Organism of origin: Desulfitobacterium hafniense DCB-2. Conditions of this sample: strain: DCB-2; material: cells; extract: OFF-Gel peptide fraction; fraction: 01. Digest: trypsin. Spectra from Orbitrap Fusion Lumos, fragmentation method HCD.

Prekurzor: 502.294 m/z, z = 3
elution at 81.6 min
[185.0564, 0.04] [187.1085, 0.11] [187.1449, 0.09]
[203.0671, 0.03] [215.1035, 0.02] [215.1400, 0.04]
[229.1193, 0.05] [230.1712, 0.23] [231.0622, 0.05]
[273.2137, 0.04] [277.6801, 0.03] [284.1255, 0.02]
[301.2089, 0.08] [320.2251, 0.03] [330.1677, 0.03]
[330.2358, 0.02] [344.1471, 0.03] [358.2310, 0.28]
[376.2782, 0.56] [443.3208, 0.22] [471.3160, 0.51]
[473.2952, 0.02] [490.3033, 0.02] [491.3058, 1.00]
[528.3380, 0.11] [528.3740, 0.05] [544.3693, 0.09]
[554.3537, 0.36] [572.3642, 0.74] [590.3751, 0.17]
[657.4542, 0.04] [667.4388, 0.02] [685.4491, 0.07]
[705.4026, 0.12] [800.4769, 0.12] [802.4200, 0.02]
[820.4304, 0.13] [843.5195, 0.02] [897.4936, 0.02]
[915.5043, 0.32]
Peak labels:
y1+: 376.2782
y2+: 491.3058
y3+: 590.3751
y4+: 705.4026
y5+: 820.4304
b1+: 301.2089
b2+: 358.2310
b3+: 471.3160
b4+: 572.3642
b5+: 685.4491
b6+: 800.4769
b7+: 915.5043
y2-H2O+: 473.2952
y5-H2O+: 802.4200
b4-H2O+: 554.3537
b5-H2O+: 667.4388
b7-H2O+: 897.4936
a1+: 273.2137
a2+: 330.2358
a3+: 443.3208
a4+: 544.3693
a5+: 657.4542
internal DV-CO: 187.1085
internal IT-CO: 187.1449
internal DD-CO: 203.0671
internal DV: 215.1035
internal IT: 215.1400
internal ID: 229.1193
internal DD: 231.0622
internal TID: 330.1677
internal IDD: 344.1471
intact tag: 230.1712
Peptide: (+229.16)-AGITIDDVDK(+229.16) (confidence 99%)
Monoisotopic mass: 1503.8550 Da; Cleavages seen: 9 of 9; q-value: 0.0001; Source protein: Putative cell wall binding repeat 2-containing protein (Dhaf_4483, B8FWI6); Location: 1023-1032; Order not shown by the fragments: none